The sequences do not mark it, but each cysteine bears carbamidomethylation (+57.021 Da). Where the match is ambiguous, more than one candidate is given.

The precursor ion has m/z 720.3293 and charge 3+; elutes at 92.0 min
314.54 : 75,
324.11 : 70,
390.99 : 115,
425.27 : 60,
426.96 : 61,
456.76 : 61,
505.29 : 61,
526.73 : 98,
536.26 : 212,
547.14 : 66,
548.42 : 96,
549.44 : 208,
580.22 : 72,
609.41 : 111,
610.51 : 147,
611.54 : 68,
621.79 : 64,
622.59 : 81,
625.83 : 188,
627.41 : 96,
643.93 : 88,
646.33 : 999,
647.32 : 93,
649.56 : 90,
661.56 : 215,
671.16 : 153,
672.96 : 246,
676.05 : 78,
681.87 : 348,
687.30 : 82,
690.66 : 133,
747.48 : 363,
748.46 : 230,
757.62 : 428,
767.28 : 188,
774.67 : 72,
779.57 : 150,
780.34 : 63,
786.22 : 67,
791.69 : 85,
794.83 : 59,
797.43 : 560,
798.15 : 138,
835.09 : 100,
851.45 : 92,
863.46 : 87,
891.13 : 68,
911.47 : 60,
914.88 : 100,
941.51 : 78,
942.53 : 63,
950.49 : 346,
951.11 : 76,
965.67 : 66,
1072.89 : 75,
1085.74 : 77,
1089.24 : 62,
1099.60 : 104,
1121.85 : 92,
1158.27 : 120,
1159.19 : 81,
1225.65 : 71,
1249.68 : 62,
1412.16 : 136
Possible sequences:
1) LQAQDAGIYECYTPSTDAR (0.90)
Mods: only the fixed ones
Elemental formula: C91H139N25O34S
Calculated mass: 2157.9637 Da
Intensity explained: 51%
Cleavages seen: 6 of 18
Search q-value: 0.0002
Protein: Immunoglobulin superfamily member 8 (IGSF8, F1MTR4)
Organism: Bos taurus
Measured neutral mass: 2157.966 Da
Order taken from the database: L1-A6, G7-I8, Y9-C11, S15-R19
Assignments: 526.73 = y9-H2O^2, 549.44 = y5, 609.41 = b6-H2O, 627.41 = b6, 646.33 = y6, 647.32 = y6 13C, 672.96 = y11-H2O^2, 681.87 = y11^2, 747.48 = y7, 748.46 = y7 13C, 757.62 = b13^2, 767.28 = y13^2, 797.43 = b8, 891.13 = b16-H2O^2, 914.88 = y16-H2O^2, 950.49 = y17-H2O^2, 1249.68 = b11

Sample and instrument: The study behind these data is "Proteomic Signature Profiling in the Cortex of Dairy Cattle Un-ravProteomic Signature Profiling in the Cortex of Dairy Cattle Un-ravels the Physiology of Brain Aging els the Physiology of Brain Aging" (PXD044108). Sample organism: Bos taurus. Sample details: material: brain cortex; health: healthy; treatment: adult (7-12 years). The peptides come from proteins digested with trypsin. MS instrument: LTQ Orbitrap | fragmentation: CID. MS2 resolution: low (0.5 m/z tolerance).